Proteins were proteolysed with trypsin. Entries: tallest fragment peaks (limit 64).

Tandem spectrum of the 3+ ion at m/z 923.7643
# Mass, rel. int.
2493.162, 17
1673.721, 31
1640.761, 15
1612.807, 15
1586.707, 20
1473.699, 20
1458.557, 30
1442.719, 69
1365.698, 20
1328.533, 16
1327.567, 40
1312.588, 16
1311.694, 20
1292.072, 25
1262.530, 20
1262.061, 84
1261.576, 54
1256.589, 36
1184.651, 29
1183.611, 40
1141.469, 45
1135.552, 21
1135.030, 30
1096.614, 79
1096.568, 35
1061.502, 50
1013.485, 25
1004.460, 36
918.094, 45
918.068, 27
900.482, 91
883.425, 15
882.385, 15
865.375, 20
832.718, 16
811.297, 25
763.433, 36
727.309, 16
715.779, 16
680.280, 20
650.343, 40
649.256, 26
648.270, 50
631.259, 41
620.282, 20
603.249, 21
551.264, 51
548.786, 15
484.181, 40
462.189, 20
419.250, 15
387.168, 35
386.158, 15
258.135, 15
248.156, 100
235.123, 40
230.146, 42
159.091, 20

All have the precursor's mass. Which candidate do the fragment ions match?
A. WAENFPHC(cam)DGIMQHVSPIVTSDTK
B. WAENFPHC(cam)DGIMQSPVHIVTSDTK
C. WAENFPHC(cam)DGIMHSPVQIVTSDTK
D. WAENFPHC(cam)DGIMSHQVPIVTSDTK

Candidate B.

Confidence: 0.99
Ion assignments:
W immonium 159.09
y2-H2O 230.15
y2 248.16
b3 387.17
b4-NH3 484.18
y5 551.26
a5 620.28
b5-NH3 631.26
b5 648.27
y6 650.34
internal PHC(cam)DGI 680.28
b6-H2O 727.31
y7 763.43
b7-NH3 865.38
b7 882.39
y8 900.48
precursor-NH3^3 918.09
y18-NH3^2 1004.46
y19^2 1061.50
y10 1096.61
y20^2 1135.03
y11 1183.61
y22^2 1256.59
b22^2 1261.58
y12 1311.69
b11 1327.57
y13 1442.72
y15 1612.81